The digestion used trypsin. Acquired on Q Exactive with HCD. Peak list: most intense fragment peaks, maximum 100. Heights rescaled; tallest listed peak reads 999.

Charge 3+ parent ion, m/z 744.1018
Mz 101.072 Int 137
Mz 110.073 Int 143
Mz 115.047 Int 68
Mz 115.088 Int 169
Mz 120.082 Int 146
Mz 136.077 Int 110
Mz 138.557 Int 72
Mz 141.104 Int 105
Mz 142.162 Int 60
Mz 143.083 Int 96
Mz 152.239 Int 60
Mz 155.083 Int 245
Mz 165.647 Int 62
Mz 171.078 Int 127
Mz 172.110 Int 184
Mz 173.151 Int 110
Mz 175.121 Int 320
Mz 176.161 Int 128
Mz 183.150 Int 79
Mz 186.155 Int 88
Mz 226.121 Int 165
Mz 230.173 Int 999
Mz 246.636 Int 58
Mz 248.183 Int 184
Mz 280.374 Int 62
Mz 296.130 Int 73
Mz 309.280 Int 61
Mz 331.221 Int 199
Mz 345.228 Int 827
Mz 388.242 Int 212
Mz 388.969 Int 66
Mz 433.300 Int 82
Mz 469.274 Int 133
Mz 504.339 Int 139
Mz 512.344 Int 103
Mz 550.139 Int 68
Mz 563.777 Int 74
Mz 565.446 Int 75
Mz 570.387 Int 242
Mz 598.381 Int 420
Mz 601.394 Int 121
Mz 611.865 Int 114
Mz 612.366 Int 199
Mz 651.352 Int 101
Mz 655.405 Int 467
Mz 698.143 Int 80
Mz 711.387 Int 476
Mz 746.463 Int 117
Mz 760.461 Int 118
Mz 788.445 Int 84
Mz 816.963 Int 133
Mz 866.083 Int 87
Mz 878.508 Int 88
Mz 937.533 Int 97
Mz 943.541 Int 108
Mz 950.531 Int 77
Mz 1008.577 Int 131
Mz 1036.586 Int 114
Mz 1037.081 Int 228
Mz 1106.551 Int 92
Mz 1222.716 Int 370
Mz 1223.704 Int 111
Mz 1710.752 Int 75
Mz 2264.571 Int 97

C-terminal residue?
Arginine, written R.

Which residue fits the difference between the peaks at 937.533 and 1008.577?
The gap equals 71.044 and corresponds to alanine (A), which has a residue mass of 71.037.

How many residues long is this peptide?
19 amino acid residues.

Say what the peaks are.
y1 +R (175.121), y3 +GL (345.228), y7 (711.387), y10 +PGK[+229.1629] (1222.716), y10++ (611.865), y14++ (788.445), y15++ +G (816.963), b1 +[+229.1629]-T (331.221), b2 +G (388.242), b4 +PI (598.381), b5 +G (655.405), b8 +PQG (937.533), b9 +A (1008.577), b12++ +PGK[+229.1629] (760.461), b16++ (943.541), a4 (570.387), int(GAP) (226.121), int(PGK[+229.1629]) (512.344), immonium Q (101.072), whole tag (230.173)

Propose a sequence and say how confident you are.
- [+229.1629]-TGPIGPQGAPGK[+229.1629]PGPDGLR - 0.99

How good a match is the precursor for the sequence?
theoretical_mz=744.0951; error=+9.0 ppm.